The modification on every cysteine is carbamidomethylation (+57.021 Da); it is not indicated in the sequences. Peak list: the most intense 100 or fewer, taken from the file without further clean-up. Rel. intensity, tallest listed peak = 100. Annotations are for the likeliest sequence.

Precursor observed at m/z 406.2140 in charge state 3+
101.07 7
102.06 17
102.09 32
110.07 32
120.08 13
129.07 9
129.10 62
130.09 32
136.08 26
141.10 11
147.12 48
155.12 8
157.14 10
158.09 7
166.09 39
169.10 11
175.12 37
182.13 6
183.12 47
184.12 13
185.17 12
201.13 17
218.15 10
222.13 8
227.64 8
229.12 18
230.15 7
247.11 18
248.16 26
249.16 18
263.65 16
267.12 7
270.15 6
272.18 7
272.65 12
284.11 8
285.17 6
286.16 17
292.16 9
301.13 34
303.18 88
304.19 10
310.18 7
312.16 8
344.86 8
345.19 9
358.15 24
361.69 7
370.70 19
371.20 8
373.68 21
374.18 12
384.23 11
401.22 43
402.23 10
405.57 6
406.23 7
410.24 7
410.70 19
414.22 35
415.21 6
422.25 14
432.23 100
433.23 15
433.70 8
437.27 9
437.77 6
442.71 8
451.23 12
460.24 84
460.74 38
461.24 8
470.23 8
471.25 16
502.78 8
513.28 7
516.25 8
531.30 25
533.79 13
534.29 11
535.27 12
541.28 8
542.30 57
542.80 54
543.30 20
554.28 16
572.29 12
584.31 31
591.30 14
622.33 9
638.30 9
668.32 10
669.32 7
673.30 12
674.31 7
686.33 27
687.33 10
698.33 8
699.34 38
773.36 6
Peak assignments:
- y1, 175.12
- y2, 303.18
- y3, 432.23
- y4, 531.30
- b2, 301.13
- b3, 358.15
- b4, 471.25
- b5, 572.29
- b6, 686.33
- y1-NH3, 158.09
- y2-H2O, 285.17
- y2-NH3, 286.16
- y3-H2O, 414.22
- b5-H2O, 554.28
- b6-H2O, 668.32
- immonium Q, 101.07
- immonium E, 102.06
- immonium H, 110.07
- immonium Y, 136.08
- y2 isotope, 304.19
- y3 isotope, 433.23
- b6-H2O isotope, 669.32
- b6 isotope, 687.33
Proposed peptides:
1. YHGLTNVEQR | high
Modified residues: none
Explained intensity: 31%
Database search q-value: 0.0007
Precursor neutral mass: 1215.620 Da
Stretches of unproven order: Y1-H2

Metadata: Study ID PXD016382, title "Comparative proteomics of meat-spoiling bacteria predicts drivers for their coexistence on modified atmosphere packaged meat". Sample details: material: bacterial cells; medium: meat simulation medium; time: exponential growth phase. The sample was digested using trypsin. Instrument: Q Exactive HF-X (fragmentation by HCD).